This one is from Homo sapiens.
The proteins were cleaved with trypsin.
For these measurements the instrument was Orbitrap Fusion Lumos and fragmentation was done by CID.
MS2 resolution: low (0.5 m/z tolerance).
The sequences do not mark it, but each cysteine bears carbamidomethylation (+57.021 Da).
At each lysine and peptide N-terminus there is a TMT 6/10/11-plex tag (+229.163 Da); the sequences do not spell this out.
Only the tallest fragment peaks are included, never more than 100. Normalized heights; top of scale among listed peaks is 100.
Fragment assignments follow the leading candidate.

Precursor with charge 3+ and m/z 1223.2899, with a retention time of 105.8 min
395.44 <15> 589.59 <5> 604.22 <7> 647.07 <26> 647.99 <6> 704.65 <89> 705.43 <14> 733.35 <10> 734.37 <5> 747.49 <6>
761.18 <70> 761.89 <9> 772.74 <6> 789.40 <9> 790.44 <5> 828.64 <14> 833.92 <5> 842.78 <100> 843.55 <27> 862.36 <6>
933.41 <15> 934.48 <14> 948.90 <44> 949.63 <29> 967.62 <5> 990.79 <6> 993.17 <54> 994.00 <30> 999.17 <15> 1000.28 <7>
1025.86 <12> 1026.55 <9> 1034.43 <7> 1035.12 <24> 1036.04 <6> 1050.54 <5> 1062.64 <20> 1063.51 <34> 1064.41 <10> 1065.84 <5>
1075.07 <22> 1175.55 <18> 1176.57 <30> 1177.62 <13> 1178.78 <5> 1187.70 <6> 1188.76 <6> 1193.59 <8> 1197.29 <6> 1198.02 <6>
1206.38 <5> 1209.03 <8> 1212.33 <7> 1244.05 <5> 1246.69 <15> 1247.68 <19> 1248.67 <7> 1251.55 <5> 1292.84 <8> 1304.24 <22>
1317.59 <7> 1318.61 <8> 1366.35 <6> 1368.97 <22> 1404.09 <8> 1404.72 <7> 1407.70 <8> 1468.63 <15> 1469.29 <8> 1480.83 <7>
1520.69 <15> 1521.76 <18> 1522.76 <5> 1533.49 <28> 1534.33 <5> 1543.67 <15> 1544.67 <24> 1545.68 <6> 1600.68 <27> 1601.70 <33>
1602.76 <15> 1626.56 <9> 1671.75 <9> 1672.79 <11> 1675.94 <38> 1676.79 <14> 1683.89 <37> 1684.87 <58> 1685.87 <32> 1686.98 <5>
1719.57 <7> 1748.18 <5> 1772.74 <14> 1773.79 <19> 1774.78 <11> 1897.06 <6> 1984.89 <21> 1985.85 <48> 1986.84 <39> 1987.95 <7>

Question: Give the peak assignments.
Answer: 604.22 y5, 733.35 y6 +E, 862.36 y7 +E, 933.41 y8 +A, 1062.64 y9 +E, 1175.55 y10 +L, 1246.69 y11 +A, 1317.59 y12 +A, 1543.67 y14 +PE, 1600.68 y15 +G, 1671.75 y16 +A, 1772.74 y17 +T, 1984.89 y19 +PD, 993.17 y19++, 789.40 b3 +KSD, 395.44 b3++, 589.59 b6++ +LFQ, 1292.84 b7 +D, 647.07 b7++, 1407.70 b8 +D, 704.65 b8++, 1520.69 b9 +L, 761.18 b9++, 1683.89 b10 +Y, 842.78 b10++, 948.90 b12++ +PD, 999.17 b13++ +T, 1034.43 b14++ +A, 1063.51 b15++ +G, 1176.57 b17++ +PE, 1468.63 b23++, 734.37 y6 13C, 790.44 b3 13C, 1601.70 y15 13C, 1672.79 y16 13C, 1773.79 y17 13C

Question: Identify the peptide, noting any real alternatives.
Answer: KSDLFQDDLYPDTAGPEAALEAEEWVSGR (confidence 0.99)

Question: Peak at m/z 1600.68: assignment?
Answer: The ion observed at m/z 1600.68 is y15. It represents the last 15 residues (GPEAALEAEEWVSGR), charge 1+.